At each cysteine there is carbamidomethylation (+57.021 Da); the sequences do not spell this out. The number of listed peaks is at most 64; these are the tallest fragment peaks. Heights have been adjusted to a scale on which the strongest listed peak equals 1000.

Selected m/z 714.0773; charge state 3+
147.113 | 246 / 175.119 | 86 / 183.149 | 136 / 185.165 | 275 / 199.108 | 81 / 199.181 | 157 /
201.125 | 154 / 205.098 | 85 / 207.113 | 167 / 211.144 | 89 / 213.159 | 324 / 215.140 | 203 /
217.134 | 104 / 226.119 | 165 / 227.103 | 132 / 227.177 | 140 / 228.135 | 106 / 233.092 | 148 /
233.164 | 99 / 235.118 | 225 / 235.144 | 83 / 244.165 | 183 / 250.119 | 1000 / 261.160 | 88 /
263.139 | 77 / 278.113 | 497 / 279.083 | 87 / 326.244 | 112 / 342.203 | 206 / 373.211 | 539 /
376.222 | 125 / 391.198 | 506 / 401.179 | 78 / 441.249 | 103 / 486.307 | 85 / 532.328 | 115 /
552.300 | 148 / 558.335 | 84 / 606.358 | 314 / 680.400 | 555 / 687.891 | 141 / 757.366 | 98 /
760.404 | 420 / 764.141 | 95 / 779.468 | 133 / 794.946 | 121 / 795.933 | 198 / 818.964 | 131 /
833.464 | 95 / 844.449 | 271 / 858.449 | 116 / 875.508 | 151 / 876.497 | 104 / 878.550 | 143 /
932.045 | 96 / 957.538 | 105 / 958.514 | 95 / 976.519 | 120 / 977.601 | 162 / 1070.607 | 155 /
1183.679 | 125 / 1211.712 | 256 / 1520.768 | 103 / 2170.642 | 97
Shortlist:
* NYLLVYYPHVVVPPLPEK - highly likely
Molecular formula: C106H158N22O25; Calculated monoisotopic mass: 2139.1768 Da; Cleavages seen: 11 of 17
Assignments:
mz,ion
250.119,a2
680.400,y6
373.211,y3
391.198,b3
278.113,b2
213.159,LV internal
606.358,y11²⁺
185.165,LV-CO internal
1211.712,y11
147.113,y1
235.118,PH internal
977.601,y9
199.181,LL-CO internal
875.508,y15²⁺
878.550,y8
687.891,y12²⁺
227.177,LL internal
183.149,PL-CO internal
779.468,y7
227.103,PE internal
818.964,y14²⁺
376.222,LVY internal
532.328,PHVVV internal
326.244,LLV internal
932.045,y16²⁺
211.144,PL internal
235.144,VY-CO internal
199.108,PE-CO internal
263.139,VY internal

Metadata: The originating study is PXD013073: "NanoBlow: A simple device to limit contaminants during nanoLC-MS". Sample: Mus musculus. The sample: material: brain tryptic digest; dose: 100 ng peptide injected. The digesting enzyme was trypsin. Acquired on Q Exactive with HCD.